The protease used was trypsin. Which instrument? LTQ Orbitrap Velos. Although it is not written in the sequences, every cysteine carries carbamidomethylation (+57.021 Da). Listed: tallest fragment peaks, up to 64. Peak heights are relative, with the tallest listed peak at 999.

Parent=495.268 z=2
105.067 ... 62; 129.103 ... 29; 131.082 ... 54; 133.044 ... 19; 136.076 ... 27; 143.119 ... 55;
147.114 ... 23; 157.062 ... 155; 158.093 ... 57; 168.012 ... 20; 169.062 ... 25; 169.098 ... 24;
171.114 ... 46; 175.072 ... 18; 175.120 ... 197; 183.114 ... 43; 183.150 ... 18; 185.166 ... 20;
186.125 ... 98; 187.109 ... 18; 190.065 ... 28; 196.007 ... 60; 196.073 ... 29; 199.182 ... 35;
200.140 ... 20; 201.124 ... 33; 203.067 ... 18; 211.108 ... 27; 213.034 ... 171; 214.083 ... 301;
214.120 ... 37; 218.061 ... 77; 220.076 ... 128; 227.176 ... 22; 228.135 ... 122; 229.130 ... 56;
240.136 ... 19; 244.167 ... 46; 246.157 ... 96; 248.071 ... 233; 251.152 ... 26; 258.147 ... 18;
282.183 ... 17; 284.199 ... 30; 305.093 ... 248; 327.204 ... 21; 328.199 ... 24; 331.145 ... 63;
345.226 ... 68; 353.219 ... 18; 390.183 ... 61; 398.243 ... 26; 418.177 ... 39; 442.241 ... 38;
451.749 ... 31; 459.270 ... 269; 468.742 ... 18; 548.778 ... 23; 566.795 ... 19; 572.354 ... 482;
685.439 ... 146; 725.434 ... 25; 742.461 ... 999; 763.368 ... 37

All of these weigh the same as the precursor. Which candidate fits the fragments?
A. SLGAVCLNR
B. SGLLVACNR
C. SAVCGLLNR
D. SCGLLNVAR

(D)
Matched fragment ions of the b and y series: 4 for A, 3 for B, 5 for C and 11 for D.

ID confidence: near certain
Assigned peaks: 742.461 y7 | 572.354 y5 | 459.270 y4 | 305.093 b3 | 248.071 b2 | 175.120 y1 | 685.439 y6 | 220.076 a2 | 228.135 internal LN | 186.125 internal NV-CO | 246.157 y2 | 218.061 internal CG | 345.226 y3 | 331.145 internal CGL | 390.183 a4 | 158.093 y1-NH3 | 229.130 y2-NH3 | 143.119 internal GL-CO | 171.114 internal GL | 418.177 b4 | 442.241 y4-NH3 | 214.120 internal NV | 199.182 internal LL-CO | 451.749 y8++ | 284.199 internal GLL | 190.065 internal CG-CO | 398.243 internal GLLN | 725.434 y7-NH3 | 328.199 y3-NH3 | 227.176 internal LL | 327.204 internal LNV | 200.140 internal LN-CO | 133.044 imm(C(cam))